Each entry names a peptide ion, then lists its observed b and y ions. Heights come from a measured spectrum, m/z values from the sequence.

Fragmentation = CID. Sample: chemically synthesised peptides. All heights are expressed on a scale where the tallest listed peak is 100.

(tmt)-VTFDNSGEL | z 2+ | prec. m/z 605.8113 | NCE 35
261.1445 = 6 y2
318.1660 = 10 y3
329.2386 = 23 b1
405.1980 = 19 y4
430.2863 = 19 b2
519.2409 = 10 y5
577.3547 = 48 b3
634.2679 = 13 y6
692.3817 = 26 b4
781.3363 = 10 y7
806.4246 = 55 b5
882.3840 = 6 y8
893.4566 = 100 b6
950.4781 = 48 b7
1079.5206 = 55 b8

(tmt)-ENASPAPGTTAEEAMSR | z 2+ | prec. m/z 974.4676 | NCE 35
359.2128 = 17 b1
393.1915 = 3 y3
464.2286 = 23 y4
473.2557 = 35 b2
526.7375 = 3 y10²⁺
544.2928 = 41 b3
575.2639 = 7 y11²⁺
593.2712 = 19 y5
610.7824 = 1 y12²⁺
631.3249 = 78 b4
659.3088 = 4 y13²⁺
702.8248 = 3 y14²⁺
722.3138 = 6 y6
728.3776 = 11 b5
793.3509 = 3 y7
799.4147 = 61 b6
894.3986 = 9 y8
896.4675 = 3 b7
953.4890 = 6 b8
995.4462 = 4 y9
1052.4677 = 9 y10
1054.5366 = 5 b9
1149.5205 = 82 y11
1155.5844 = 4 b10
1220.5576 = 11 y12
1226.6215 = 12 b11
1317.6104 = 100 y13
1355.6641 = 8 b12
1404.6423 = 45 y14
1475.6794 = 14 y15
1484.7067 = 15 b13
1555.7438 = 6 b14
1589.7224 = 15 y16
1686.7842 = 2 b15
1773.8163 = 6 b16

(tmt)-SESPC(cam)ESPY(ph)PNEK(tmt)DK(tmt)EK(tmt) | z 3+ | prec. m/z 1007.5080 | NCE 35
376.2757 = 10 y1
431.7917 = 15 y3²⁺
446.2448 = 10 b2
489.3052 = 1 y4²⁺
505.3183 = 6 y2
533.2769 = 10 b3
630.3297 = 2 b4
667.9341 = 11 y5²⁺
732.4554 = 12 y6²⁺
789.4769 = 5 y7²⁺
790.3603 = 7 b5
838.0033 = 34 y8²⁺
862.5762 = 37 y3
919.4029 = 33 b6
959.5181 = 100 y9²⁺
977.6031 = 44 y4
1022.4604 = 2 b13²⁺
1051.5605 = 19 y11²⁺
1079.9739 = 28 b14²⁺
1103.4877 = 2 b8
1196.0972 = 9 y13²⁺
1244.6235 = 14 y14²⁺
1258.6028 = 6 b15²⁺
1288.1395 = 7 y15²⁺
1323.1241 = 9 b16²⁺
1334.8611 = 8 y5
1346.5173 = 4 b9
1352.6609 = 12 y16²⁺
1443.5701 = 1 b10
1463.9037 = 1 y6
1557.6130 = 3 b11
1674.9994 = 4 y8
1686.6556 = 2 b12

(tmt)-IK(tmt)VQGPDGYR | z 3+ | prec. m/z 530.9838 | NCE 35
175.1190 = 4 y1
343.2543 = 3 b1
350.7597 = 7 b2²⁺
395.2037 = 44 y3
400.2939 = 6 b3²⁺
464.3232 = 13 b4²⁺
492.8340 = 10 b5²⁺
510.2307 = 5 y4
541.3604 = 1 b6²⁺
598.8738 = 100 b7²⁺
607.2834 = 3 y5
624.8485 = 9 y9²⁺
627.3845 = 17 b8²⁺
664.3049 = 6 y6
700.5121 = 2 b2
708.9162 = 15 b9²⁺
792.3635 = 2 y7
891.4319 = 1 y8

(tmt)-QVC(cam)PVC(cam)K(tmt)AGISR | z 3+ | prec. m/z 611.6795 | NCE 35
175.1190 = 7 y1
188.1212 = 3 y3²⁺
262.1510 = 3 y2
358.2288 = 52 b1
375.2350 = 4 y3
430.7794 = 7 y6²⁺
432.2565 = 10 y4
457.2972 = 35 b2
503.2936 = 20 y5
510.7947 = 15 y7²⁺
560.3289 = 4 y8²⁺
617.3278 = 44 b3
665.8724 = 40 b7²⁺
688.8706 = 66 y10²⁺
701.3910 = 37 b8²⁺
714.3806 = 3 b4
729.9017 = 52 b9²⁺
738.4048 = 100 y11²⁺
786.4437 = 49 b10²⁺
813.4490 = 13 b5
829.9598 = 73 b11²⁺
860.5515 = 5 y6
973.4797 = 3 b6
1020.5822 = 10 y7
1119.6506 = 1 y8
1216.7034 = 13 y9
1376.7340 = 3 y10
1475.8024 = 1 y11

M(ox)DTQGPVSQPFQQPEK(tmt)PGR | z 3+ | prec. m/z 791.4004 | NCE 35
263.0696 = 5 b2
329.1932 = 7 y3
343.7292 = 4 y4²⁺
364.1173 = 5 b3
456.7769 = 14 y6²⁺
492.1759 = 7 b4
520.8062 = 8 y7²⁺
549.1973 = 6 b5
584.8354 = 3 y8²⁺
646.2501 = 2 b6
658.3696 = 2 y9²⁺
686.4510 = 5 y4
706.8960 = 40 y10²⁺
745.3185 = 12 b7
770.9253 = 38 y11²⁺
814.4413 = 35 y12²⁺
815.4937 = 28 y5
832.3505 = 4 b8
863.9755 = 2 y13²⁺
912.5464 = 67 y6
941.0126 = 100 y15²⁺
960.4091 = 8 b9
1005.0419 = 20 y16²⁺
1022.5040 = 16 b16²⁺
1055.5658 = 20 y17²⁺
1071.0304 = 4 b17²⁺
1099.5411 = 4 b18²⁺
1113.0792 = 7 y18²⁺
1315.7321 = 1 y9
1332.5889 = 2 b12
1460.6475 = 2 b13

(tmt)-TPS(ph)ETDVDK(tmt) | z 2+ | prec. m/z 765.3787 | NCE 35
331.2179 = 63 b1
376.2757 = 100 y1
428.2707 = 5 b2
491.3027 = 13 y2
551.7469 = 5 y7²⁺
590.3711 = 64 y3
595.2690 = 6 b3
600.2734 = 6 y8²⁺
705.3980 = 16 y4
724.3116 = 11 b4
806.4457 = 26 y5
825.3593 = 4 b5
935.4883 = 32 y6
940.3862 = 25 b6
1039.4546 = 11 b7
1102.4867 = 55 y7
1154.4816 = 34 b8
1199.5394 = 32 y8

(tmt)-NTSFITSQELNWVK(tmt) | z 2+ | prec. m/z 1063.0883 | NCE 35
344.2131 = 13 b1
376.2757 = 60 y1
445.2608 = 17 b2
475.3441 = 37 y2
532.2928 = 34 b3
616.8455 = 1 y8²⁺
661.4235 = 63 y3
679.3613 = 83 b4
775.4664 = 55 y4
792.4453 = 88 b5
888.5505 = 50 y5
893.4930 = 58 b6
980.5250 = 21 b7
1017.5930 = 40 y6
1108.5836 = 20 b8
1145.6516 = 23 y7
1232.6836 = 60 y8
1237.6262 = 52 b9
1333.7313 = 100 y9
1350.7102 = 34 b10
1446.8154 = 43 y10
1464.7532 = 43 b11
1593.8838 = 15 y11
1650.8325 = 25 b12
1680.9159 = 16 y12
1749.9009 = 37 b13
1781.9635 = 10 y13

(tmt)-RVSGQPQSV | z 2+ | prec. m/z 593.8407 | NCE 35
205.1183 = 4 y2
315.2003 = 4 b4²⁺
333.1768 = 1 y3
379.2296 = 19 b5²⁺
386.2713 = 6 b1
427.7559 = 23 b6²⁺
430.2296 = 39 y4
485.3397 = 9 b2
491.7852 = 100 b7²⁺
535.3012 = 97 b8²⁺
558.2882 = 3 y5
572.3718 = 10 b3
629.3932 = 7 b4
757.4518 = 90 b5
801.4101 = 1 y8
982.5632 = 12 b7

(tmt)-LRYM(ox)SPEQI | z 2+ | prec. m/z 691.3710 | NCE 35
260.1605 = 3 y2
343.2543 = 4 b1
448.7467 = 2 b5²⁺
486.2558 = 10 y4
499.3554 = 4 b2
561.7944 = 56 b7²⁺
573.2878 = 6 y5
625.8237 = 100 b8²⁺
662.4187 = 4 b3
809.4541 = 5 b4
883.3866 = 1 y7
896.4861 = 9 b5
1039.4877 = 4 y8
1122.5815 = 9 b7
1250.6400 = 1 b8

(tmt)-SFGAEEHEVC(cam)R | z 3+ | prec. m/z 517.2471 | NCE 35
175.1190 = 7 y1
317.2022 = 4 b1
335.1496 = 18 y2
350.6634 = 90 y5²⁺
415.1847 = 28 y6²⁺
434.2180 = 62 y3
464.2707 = 6 b2
479.7060 = 3 y7²⁺
494.2403 = 76 b7²⁺
521.2921 = 9 b3
543.7353 = 3 y9²⁺
558.7616 = 68 b8²⁺
563.2606 = 100 y4
592.3292 = 39 b4
608.2958 = 21 b9²⁺
617.2695 = 3 y10²⁺
688.3112 = 10 b10²⁺
700.3195 = 36 y5
721.3718 = 79 b5
829.3621 = 8 y6
850.4144 = 59 b6
958.4047 = 1 y7

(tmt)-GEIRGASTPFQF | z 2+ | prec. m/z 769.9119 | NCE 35
287.1917 = 2 b1
294.1448 = 3 y2
416.2343 = 12 b2
441.2133 = 1 y3
450.7587 = 2 b7²⁺
501.2825 = 7 b8²⁺
529.3184 = 3 b3
538.2660 = 9 y4
549.8089 = 4 b9²⁺
623.3431 = 22 b10²⁺
639.3137 = 3 y5
685.4194 = 4 b4
687.3724 = 100 b11²⁺
726.3457 = 4 y6
742.4409 = 4 b5
797.3828 = 2 y7
813.4780 = 3 b6
854.4043 = 1 y8
900.5101 = 3 b7
1001.5577 = 14 b8
1010.5054 = 3 y9
1123.5895 = 10 y10
1245.6790 = 10 b10
1252.6321 = 2 y11

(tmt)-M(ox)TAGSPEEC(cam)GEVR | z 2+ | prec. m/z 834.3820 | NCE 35
274.1874 = 51 y2
377.2056 = 14 b1
460.2514 = 9 y4
478.2533 = 10 b2
531.7297 = 2 y9²⁺
549.2904 = 19 b3
560.2404 = 4 y10²⁺
606.3119 = 10 b4
620.2820 = 78 y5
693.3439 = 42 b5
749.3246 = 67 y6
790.3967 = 2 b6
878.3672 = 4 y7
919.4393 = 34 b7
975.4200 = 100 y8
1048.4818 = 41 b8
1062.4520 = 27 y9
1119.4735 = 78 y10
1190.5106 = 60 y11
1208.5125 = 7 b9
1265.5339 = 3 b10
1291.5583 = 69 y12
1394.5765 = 40 b11
1493.6450 = 12 b12

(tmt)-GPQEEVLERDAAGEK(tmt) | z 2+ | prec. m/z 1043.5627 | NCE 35
376.2757 = 23 y1
488.2747 = 2 y7²⁺
505.3183 = 3 y2
512.3030 = 6 b3
562.3398 = 19 y3
633.3769 = 8 y4
634.3458 = 5 b9²⁺
641.3456 = 17 b4
658.8722 = 4 y10²⁺
691.8593 = 17 b10²⁺
704.4140 = 91 y5
723.3935 = 10 y11²⁺
727.3779 = 4 b11²⁺
762.8964 = 6 b12²⁺
770.3882 = 27 b5
787.9148 = 1 y12²⁺
791.4072 = 9 b13²⁺
819.4410 = 14 y6
851.9441 = 2 y13²⁺
855.9285 = 46 b14²⁺
869.4566 = 18 b6
900.4705 = 29 y14²⁺
975.5421 = 34 y7
982.5406 = 14 b7
1104.5847 = 8 y8
1111.5833 = 39 b8
1217.6687 = 10 y9
1267.6843 = 11 b9
1316.7372 = 22 y10
1382.7113 = 100 b10
1445.7798 = 20 y11
1453.7484 = 8 b11
1524.7855 = 16 b12
1574.8224 = 4 y12
1581.8070 = 4 b13
1710.8496 = 31 b14
1799.9337 = 8 y14